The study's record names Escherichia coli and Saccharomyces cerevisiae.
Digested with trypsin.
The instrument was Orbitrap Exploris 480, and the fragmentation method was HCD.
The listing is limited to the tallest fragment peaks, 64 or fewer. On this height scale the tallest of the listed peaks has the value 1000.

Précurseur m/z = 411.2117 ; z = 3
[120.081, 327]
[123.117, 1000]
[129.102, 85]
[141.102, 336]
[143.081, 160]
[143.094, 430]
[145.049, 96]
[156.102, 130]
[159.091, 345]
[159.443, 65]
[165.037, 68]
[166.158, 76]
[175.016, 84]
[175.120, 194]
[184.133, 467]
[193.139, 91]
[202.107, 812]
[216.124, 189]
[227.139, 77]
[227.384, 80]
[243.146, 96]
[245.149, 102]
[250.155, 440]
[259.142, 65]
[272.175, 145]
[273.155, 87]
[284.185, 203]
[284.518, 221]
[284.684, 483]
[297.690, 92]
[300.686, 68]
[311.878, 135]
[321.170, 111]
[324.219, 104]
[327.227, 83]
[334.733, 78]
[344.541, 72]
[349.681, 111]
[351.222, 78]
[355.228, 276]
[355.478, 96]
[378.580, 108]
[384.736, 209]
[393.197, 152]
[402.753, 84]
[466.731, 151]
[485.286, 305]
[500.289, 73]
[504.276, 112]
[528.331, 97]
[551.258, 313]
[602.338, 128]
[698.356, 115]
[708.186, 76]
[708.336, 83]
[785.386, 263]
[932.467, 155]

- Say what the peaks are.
  y1 +R at 175.12 | y4 +DIT at 504.28 | y5 2+ +H at 321.17 | y6 +G at 698.36 | y6 2+ at 349.68 | y7 +S at 785.39 | y7 2+ at 393.20 | y8 2+ +F at 466.73 | y2-NH3 at 259.14 | y9-NH3 2+ at 551.26 | a2 at 272.18 | imm. F at 120.08 | imm. W at 159.09

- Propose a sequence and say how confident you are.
  IWFSGHDITR
ID confidence: 99%
Next best: none close